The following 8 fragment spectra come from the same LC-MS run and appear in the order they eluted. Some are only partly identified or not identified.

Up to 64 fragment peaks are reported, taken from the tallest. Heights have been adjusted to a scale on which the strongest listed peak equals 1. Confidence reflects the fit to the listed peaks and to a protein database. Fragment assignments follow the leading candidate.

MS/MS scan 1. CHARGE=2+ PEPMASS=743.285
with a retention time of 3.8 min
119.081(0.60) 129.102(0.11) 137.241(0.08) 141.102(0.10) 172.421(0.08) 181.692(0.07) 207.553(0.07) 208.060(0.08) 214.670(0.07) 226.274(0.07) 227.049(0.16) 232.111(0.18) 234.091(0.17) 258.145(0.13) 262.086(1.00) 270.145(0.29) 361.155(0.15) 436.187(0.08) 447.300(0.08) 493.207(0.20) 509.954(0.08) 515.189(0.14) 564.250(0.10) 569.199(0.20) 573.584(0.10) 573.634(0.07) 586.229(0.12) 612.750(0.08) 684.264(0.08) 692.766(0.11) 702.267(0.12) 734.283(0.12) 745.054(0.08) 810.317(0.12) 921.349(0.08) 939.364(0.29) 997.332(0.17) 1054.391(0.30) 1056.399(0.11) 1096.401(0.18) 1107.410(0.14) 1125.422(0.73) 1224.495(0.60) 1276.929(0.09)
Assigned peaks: 515.189 = y4, 586.229 = y5 +A, 810.317 = y7 +SH, 939.364 = y8 +E, 1054.391 = y9 +D, 1125.422 = y10 +A, 1224.495 = y11 +V, 612.750 = y11^2+, 692.766 = y12^2+ +C[Carbamidomethyl], 262.086 = b2 +TC[Carbamidomethyl], 361.155 = b3 +V, 129.102 = y1-H2O, 569.199 = y5-NH3, 921.349 = y8-H2O, 1107.410 = y10-H2O, 684.264 = y12-NH3^2+, 234.091 = a2, 734.283 = precursor-H2O^2+
Candidates, best first:
  TC[Carbamidomethyl]VADESHAGC[Carbamidomethyl]EK + a sodium ion in place of a proton (+21.982 Da) (site open) (0.90)
Precursor neutral mass: 1484.555 Da

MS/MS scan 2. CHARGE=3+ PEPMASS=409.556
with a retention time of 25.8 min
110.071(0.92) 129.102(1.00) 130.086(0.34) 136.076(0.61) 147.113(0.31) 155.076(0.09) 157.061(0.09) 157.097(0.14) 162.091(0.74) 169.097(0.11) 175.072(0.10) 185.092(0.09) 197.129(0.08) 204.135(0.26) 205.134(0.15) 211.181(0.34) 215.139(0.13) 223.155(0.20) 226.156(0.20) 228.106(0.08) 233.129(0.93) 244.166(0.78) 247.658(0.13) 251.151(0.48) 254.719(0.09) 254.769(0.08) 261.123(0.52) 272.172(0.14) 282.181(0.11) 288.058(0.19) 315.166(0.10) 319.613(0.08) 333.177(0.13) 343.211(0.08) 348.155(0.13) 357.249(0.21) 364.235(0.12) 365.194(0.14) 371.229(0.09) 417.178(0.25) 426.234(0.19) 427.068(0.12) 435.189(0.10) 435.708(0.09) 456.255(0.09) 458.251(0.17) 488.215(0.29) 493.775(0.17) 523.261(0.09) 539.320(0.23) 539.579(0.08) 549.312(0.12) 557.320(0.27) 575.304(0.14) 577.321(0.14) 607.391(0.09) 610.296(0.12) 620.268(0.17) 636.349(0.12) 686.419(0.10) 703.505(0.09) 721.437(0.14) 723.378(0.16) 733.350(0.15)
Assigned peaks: 147.113 = y1 +K, 244.166 = y2 +P, 357.249 = y3 +L, 247.658 = y4^2+ +H, 607.391 = y5 +L, 721.437 = y6 +N, 261.123 = b2 +[Delta:H(2)C(2)]-YA, 348.155 = b3 +S, 435.189 = b4 +S, 620.268 = b6 +AN, 733.350 = b7 +L, 435.708 = b8^2+ +H, 129.102 = y1-H2O, 130.086 = y1-NH3, 226.156 = y2-H2O, 417.178 = b4-H2O, 488.215 = b5-H2O, 162.091 = a1, 233.129 = a2, 157.061 = internal-SS-H2O, 175.072 = internal-SS, 223.155 = internal-LH-CO, 251.151 = internal-LH, 364.235 = internal-LHL, 365.194 = internal-NLH, 110.071 = immonium H, 136.076 = immonium Y
Candidates, best first:
  [Delta:H(2)C(2)]-YASSANLHLPK (0.90)
Modifications: an acetaldehyde adduct on the N-terminus
Calculated mass: 1225.6455 Da
Backbone bonds with an ion: 9 of 10
Precursor neutral mass: 1225.646 Da

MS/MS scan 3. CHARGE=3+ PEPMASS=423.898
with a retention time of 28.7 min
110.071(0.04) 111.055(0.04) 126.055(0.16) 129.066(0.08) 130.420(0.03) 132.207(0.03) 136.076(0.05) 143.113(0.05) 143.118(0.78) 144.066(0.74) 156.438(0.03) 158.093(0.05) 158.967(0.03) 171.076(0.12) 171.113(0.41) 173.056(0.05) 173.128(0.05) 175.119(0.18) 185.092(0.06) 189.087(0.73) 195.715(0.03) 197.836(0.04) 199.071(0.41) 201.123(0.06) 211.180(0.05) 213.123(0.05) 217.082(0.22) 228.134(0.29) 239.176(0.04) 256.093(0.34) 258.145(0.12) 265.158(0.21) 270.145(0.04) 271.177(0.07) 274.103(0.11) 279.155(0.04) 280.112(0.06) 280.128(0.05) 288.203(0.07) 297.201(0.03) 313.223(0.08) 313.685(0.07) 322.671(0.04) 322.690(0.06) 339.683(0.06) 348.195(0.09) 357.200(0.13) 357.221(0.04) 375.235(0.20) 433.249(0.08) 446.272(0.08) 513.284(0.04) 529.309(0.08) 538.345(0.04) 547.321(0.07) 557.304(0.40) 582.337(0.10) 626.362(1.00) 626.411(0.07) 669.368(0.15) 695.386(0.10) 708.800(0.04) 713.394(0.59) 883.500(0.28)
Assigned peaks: -
Candidates, best first: none found
Precursor neutral mass: 1268.672 Da

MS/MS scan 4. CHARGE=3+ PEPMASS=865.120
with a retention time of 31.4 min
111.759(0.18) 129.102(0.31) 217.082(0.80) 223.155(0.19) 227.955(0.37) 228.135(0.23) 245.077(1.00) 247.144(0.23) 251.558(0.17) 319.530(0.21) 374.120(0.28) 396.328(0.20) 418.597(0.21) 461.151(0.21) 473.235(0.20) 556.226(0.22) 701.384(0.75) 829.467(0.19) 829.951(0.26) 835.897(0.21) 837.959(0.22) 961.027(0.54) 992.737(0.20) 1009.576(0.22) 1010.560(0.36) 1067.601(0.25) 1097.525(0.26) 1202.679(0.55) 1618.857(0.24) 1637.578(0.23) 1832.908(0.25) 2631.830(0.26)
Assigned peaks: 701.384 = y6, 1202.679 = y10, 837.959 = y14^2+, 961.027 = y16^2+ +FV, 1010.560 = y17^2+ +V, 245.077 = b2 +N[Deamidated]E, 374.120 = b3 +E, 461.151 = b4 +S, 129.102 = y1-H2O, 556.226 = b5-H2O, 217.082 = a2, 228.135 = internal-VQ, 247.144 = internal-VF, 473.235 = internal-QTDK
Candidates, best first:
  N[Deamidated]EESLVFVQTDKPIYKPEQTVK (0.90)
Modifications: deamidation on N1
Calculated mass: 2592.3323 Da
Backbone bonds with an ion: 8 of 21
Precursor neutral mass: 2592.338 Da

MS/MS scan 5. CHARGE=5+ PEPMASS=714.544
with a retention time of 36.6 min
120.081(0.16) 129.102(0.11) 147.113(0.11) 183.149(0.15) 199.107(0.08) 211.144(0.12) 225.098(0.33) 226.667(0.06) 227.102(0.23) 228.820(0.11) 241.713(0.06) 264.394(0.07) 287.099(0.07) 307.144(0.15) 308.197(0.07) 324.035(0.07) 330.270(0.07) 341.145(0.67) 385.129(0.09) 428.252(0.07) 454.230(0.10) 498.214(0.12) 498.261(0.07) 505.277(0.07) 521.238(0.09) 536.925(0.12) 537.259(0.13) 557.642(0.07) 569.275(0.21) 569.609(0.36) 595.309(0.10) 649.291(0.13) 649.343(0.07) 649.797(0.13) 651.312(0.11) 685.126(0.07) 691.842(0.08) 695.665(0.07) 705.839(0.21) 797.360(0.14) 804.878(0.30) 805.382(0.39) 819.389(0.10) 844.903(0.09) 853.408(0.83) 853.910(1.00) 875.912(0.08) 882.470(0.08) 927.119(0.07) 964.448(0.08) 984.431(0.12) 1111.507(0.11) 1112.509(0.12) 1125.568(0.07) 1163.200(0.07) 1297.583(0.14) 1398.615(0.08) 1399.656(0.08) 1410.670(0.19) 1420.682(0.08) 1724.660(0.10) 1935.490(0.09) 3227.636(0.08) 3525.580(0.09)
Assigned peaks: 147.113 = y1 +K, 307.144 = y2 +C[Carbamidomethyl], 521.238 = y4 +DV, 964.448 = y8, 1111.507 = y9 +F, 1398.615 = y12 +TAD, 804.878 = y14^2+ +PL, 536.925 = y14^3+, 853.408 = y15^2+ +P, 569.275 = y15^3+, 225.098 = b2 +SH, 385.129 = b3 +C[Carbamidomethyl], 498.214 = b4 +I, 797.360 = b7 +AEV, 1297.583 = b11, 649.291 = b11^2+, 1410.670 = b12 +I, 705.839 = b12^2+, 875.912 = b15^2+ +PEN, 129.102 = y1-H2O, 844.903 = y15-NH3^2+, 308.197 = internal-LPP, 341.145 = internal-PEN, 454.230 = internal-D[Carbamidomethyl]AIP, 595.309 = internal-PPLTAD, 120.081 = immonium F, 537.259 = y14^3+ iso1, 569.609 = y15^3+ iso1, 649.797 = b11^2+ iso1, 805.382 = y14^2+ iso1, 853.910 = y15^2+ iso1, 1112.509 = y9 iso1
Candidates, best first:
  SHC[Carbamidomethyl]IAEVEKD[Carbamidomethyl]AIPENLPPLTADFAEDKDVC[Carbamidomethyl]K (0.25)
  SHC[Carbamidomethyl]IAEVEK[Carbamidomethyl]DAIPENLPPLTADFAEDKDVC[Carbamidomethyl]K (0.25)
  SHC[Carbamidomethyl]IAEVE[Carbamidomethyl]KDAIPENLPPLTADFAEDKDVC[Carbamidomethyl]K (0.20)
The peaks do not settle the modification site.
Precursor neutral mass: 3567.684 Da

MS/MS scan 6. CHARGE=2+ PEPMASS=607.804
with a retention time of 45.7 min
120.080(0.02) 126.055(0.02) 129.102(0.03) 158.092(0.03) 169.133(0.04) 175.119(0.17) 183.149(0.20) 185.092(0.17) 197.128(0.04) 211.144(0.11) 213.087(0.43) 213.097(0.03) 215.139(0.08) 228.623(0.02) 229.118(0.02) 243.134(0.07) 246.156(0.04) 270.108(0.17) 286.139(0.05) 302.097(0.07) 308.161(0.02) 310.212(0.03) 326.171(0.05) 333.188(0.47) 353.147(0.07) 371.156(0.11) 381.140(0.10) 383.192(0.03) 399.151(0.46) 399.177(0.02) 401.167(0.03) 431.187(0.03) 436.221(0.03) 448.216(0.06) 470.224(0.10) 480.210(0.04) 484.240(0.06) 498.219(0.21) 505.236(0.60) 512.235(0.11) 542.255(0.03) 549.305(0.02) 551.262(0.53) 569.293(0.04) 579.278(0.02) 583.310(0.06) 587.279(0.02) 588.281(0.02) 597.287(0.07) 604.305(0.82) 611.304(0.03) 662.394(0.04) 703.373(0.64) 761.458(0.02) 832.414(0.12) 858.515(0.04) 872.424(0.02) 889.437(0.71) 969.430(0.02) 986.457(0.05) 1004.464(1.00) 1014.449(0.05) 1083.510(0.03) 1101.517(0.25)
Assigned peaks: 175.119 = y1 +R, 246.156 = y2 +A, 333.188 = y3 +S, 448.216 = y4 +D, 505.236 = y5 +G, 604.305 = y6 +V, 703.373 = y7 +V, 832.414 = y8 +E, 889.437 = y9 +G, 1004.464 = y10 +D, 1101.517 = y11 +P, 551.262 = y11^2+, 211.144 = b2 +LP, 326.171 = b3 +D, 383.192 = b4 +G, 512.235 = b5 +E, 611.304 = b6 +V, 158.092 = y1-NH3, 431.187 = y4-NH3, 587.279 = y6-NH3, 436.221 = y9-H2O^2+, 986.457 = y10-H2O, 1083.510 = y11-H2O, 542.255 = y11-H2O^2+, 308.161 = b3-H2O, 183.149 = a2, 484.240 = a5, 583.310 = a6, 185.092 = internal-PD-CO, 213.087 = internal-PD, 229.118 = internal-EV, 270.108 = internal-PDG, 286.139 = internal-GEV, 302.097 = internal-DGE, 399.151 = internal-PDGE, 401.167 = internal-DGEV, 498.219 = internal-PDGEV, 597.287 = internal-PDGEVV
Candidates, best first:
  LPDGEVVGDSAR (0.99)
Modifications: none
Calculated mass: 1213.5939 Da
Backbone bonds with an ion: 11 of 11
Precursor neutral mass: 1213.593 Da
Peptide ends: one end was not made by the enzyme

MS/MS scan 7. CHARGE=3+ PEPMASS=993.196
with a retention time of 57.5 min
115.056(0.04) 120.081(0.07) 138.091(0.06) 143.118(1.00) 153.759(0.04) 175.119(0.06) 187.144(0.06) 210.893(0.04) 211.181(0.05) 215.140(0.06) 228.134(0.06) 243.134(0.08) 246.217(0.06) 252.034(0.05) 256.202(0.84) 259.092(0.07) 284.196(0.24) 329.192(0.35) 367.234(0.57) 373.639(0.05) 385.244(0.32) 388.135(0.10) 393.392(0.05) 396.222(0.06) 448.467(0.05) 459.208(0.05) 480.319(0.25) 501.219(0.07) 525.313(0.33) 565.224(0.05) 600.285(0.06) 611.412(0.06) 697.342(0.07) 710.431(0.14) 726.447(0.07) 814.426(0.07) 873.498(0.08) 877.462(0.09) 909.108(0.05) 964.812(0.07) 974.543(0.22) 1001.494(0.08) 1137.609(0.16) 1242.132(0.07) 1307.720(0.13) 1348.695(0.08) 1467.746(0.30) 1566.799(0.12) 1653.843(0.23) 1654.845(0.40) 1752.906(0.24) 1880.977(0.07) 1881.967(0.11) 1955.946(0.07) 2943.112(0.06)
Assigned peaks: 175.119 = y1 +R, 329.192 = y3 +PG, 525.313 = y5 +PV, 710.431 = y7 +GK, 873.498 = y8 +Y, 974.543 = y9 +T, 1137.609 = y10 +Y, 1307.720 = y12 +GL, 1467.746 = y13 +C[Carbamidomethyl], 1566.799 = y14 +V, 1653.843 = y15 +S, 1752.906 = y16 +V, 1880.977 = y17 +Q, 284.196 = b2 +[Carbamidomethyl]-II, 385.244 = b3 +T, 611.412 = b5 +IL, 367.234 = b3-H2O, 480.319 = b4-H2O, 143.118 = a1, 256.202 = a2, 187.144 = internal-IT-CO, 215.140 = internal-IT, 228.134 = internal-VQ, 243.134 = internal-LE, 259.092 = internal-EE, 388.135 = internal-EEE, 501.219 = internal-LEEE, 1654.845 = y15 iso1, 1881.967 = y17 iso1
Candidates, best first:
  [Carbamidomethyl]-IITILEEEVQVSVC[Carbamidomethyl]GLYTYGKPVPGR (0.70)
Precursor neutral mass: 2976.566 Da

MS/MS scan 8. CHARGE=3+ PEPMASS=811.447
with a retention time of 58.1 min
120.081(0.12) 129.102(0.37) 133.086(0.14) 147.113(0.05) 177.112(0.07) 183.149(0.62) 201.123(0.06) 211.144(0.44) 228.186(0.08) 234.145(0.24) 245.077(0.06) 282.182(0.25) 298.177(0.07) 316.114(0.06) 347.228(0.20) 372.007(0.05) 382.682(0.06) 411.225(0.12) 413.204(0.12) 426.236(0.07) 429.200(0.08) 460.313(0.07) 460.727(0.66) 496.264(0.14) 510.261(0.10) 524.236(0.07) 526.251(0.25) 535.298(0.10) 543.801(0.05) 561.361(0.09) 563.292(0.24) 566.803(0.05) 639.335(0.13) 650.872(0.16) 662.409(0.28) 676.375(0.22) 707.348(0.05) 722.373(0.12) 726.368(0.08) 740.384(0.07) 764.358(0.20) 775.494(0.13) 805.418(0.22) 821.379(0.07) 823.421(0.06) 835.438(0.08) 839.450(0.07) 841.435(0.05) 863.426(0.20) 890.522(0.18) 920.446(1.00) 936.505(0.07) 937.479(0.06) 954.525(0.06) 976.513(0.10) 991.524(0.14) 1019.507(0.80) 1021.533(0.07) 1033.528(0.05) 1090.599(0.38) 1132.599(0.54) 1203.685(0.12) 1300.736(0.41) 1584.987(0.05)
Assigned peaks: 147.113 = y1 +K, 234.145 = y2 +S, 347.228 = y3 +L, 460.313 = y4 +I, 561.361 = y5 +T, 662.409 = y6 +T, 775.494 = y7 +I, 890.522 = y8 +D, 1090.599 = y10 +AE, 1203.685 = y11 +L, 1300.736 = y12 +P, 650.872 = y12^2+, 426.236 = b4, 563.292 = b5 +H, 676.375 = b6 +L, 805.418 = b7 +E, 920.446 = b8 +D, 460.727 = b8^2+, 1019.507 = b9 +V, 510.261 = b9^2+, 1132.599 = b10 +L, 566.803 = b10^2+, 129.102 = a1, 535.298 = a5, 991.524 = a9, 183.149 = internal-LP-CO, 201.123 = internal-LS, 211.144 = internal-LP, 245.077 = internal-ED, 282.182 = internal-PLA, 316.114 = internal-AED, 411.225 = internal-PLAE, 429.200 = internal-LAED, 526.251 = internal-PLAED, 639.335 = internal-PLAEDI
Candidates, best first:
  [Carbamidomethyl]-VPTAHLEDVLPLAEDITTILSK (0.40)
  VPTAH[Carbamidomethyl]LEDVLPLAEDITTILSK (0.25)
The peaks do not settle the modification site.
Precursor neutral mass: 2431.319 Da

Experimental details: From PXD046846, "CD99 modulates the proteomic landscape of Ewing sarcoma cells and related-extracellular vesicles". Species of origin: Homo sapiens. Vesicles precipitated from 24 h conditioned medium (vesicle-depleted serum) with ExoQuick-TC, desalted, RIPA lysis, acetone precipitation, reduction/alkylation, trypsin digestion; C18 UHPLC, Q Exactive Plus, positive mode, data-dependent top 10 HCD, label-free MaxQuant quantification. Recorded for this sample: strain: TC-71; material: extracellular vesicles from cell culture medium; health: Ewing sarcoma; medium: IMDM with 10% vesicle-depleted fetal bovine serum; time: 24 h conditioning; extract: RIPA lysate, tryptic digest. Digestion enzyme: trypsin.